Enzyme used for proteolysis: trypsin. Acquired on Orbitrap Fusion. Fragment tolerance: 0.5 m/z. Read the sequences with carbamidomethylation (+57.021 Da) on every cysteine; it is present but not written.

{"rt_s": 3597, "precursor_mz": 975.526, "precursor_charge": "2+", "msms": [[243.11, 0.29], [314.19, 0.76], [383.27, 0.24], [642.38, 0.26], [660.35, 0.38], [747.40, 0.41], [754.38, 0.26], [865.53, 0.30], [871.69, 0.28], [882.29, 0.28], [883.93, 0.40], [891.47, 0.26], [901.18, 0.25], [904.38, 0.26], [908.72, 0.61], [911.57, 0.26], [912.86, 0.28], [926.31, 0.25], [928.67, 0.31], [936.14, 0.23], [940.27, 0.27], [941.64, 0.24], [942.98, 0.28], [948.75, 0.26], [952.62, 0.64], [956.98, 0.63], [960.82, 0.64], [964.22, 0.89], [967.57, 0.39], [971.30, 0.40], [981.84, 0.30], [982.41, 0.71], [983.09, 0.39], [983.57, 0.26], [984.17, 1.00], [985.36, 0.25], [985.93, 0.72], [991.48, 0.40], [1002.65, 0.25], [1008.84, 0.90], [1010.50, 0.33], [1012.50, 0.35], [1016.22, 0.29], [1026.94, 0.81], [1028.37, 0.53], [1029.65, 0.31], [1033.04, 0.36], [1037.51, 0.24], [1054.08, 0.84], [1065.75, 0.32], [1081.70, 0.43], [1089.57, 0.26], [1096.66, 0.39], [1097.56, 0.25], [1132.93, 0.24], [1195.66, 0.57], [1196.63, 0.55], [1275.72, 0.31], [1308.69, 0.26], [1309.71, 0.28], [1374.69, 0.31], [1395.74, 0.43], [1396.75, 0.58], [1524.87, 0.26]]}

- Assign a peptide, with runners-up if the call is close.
  LEALQSIVNEVTTELYK
Conf.: confident

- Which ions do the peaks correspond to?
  {"b2": 243.11, "b3": 314.19, "b6": 642.38, "y6": 754.38, "y8": 982.41, "y9": 1096.66, "y10": 1195.66, "y11": 1308.69, "y12": 1395.74}

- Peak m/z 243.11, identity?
  Ion: b2. m/z: 243.11. Corresponds to the first 2 residues (LE), charge 1+.

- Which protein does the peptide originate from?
  Chaperone protein DnaK (dnaK, A9A135), residues 566 to 582.